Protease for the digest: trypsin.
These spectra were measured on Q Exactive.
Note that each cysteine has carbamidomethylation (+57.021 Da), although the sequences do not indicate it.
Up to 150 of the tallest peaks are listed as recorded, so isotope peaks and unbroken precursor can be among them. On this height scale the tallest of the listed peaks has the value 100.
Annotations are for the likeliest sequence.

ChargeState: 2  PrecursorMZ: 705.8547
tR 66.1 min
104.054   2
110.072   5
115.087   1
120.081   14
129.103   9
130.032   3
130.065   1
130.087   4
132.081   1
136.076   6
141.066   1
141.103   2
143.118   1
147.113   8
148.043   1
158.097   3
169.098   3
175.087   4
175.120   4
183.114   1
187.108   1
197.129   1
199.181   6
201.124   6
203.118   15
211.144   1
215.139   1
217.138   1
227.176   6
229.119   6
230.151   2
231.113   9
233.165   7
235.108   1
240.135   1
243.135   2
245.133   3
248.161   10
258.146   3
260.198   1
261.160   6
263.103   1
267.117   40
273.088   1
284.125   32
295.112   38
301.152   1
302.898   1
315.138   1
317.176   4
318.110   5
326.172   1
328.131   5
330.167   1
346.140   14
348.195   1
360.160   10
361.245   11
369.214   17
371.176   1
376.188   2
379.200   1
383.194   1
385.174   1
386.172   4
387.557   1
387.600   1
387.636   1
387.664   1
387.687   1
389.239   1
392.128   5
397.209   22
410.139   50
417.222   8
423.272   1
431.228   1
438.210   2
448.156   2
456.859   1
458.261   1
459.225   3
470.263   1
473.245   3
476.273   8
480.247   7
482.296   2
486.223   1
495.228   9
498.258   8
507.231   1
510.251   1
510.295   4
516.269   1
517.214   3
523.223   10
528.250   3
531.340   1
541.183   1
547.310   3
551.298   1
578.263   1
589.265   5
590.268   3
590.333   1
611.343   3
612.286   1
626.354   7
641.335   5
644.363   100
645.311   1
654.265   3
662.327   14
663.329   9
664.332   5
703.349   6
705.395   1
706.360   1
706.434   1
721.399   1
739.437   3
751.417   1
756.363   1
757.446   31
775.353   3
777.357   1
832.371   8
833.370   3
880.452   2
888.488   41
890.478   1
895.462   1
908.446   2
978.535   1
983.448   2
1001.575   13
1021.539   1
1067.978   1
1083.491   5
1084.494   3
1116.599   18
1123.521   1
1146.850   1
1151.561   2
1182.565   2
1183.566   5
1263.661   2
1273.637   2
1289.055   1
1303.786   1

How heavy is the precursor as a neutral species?
1409.695 Da, where the mass equals 2 times (m/z − 1.00728).

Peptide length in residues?
12 residues long.

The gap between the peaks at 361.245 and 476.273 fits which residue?
Here the gap is 115.028, a match for aspartate (D) with its residue mass of 115.027.

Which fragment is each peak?
y1 +K (147.113), y2 +T (248.161), y3 +I (361.245), y4 +D (476.273), y5 +A (547.310), y6 +P (644.363), y7 +L (757.446), y8 +M (888.488), y9 +I (1001.575), y10 +D (1116.599), y11 +F (1263.661), b2 +M[+15.9949]F (295.112), b3 +D (410.139), b4 +I (523.223), b5 +M (654.265), y1-H2O (129.103), y1-NH3 (130.087), y2-H2O (230.151), y4-H2O (458.261), y6-H2O (626.354), y7-H2O (739.437), b2-CH4SO (231.113), b3-CH4SO (346.140), b3-H2O (392.128), b4-CH4SO (459.225), b5-CH4SO (590.268), b6-CH4SO (703.349), a2 (267.117), a4 (495.228), internal-PA-CO (141.103), internal-PA (169.098), internal-IT-H2O (197.129), internal-DI-CO (201.124), internal-LP (211.144), internal-IT (215.139), internal-IM-CO (217.138), internal-DI (229.119), internal-FD-CO (235.108), internal-IM (245.133), internal-FD (263.103), internal-PAD (284.125), internal-DIT (330.167), internal-DIM (360.160), internal-FDI (376.188), internal-LPAD (397.209), internal-DIML (473.245), internal-PADIT (498.258), internal-FDIM (507.231), immonium M (104.054), immonium F (120.081)

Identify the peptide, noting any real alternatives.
{"M[+15.9949]FDIMLPADITK": "near certain"}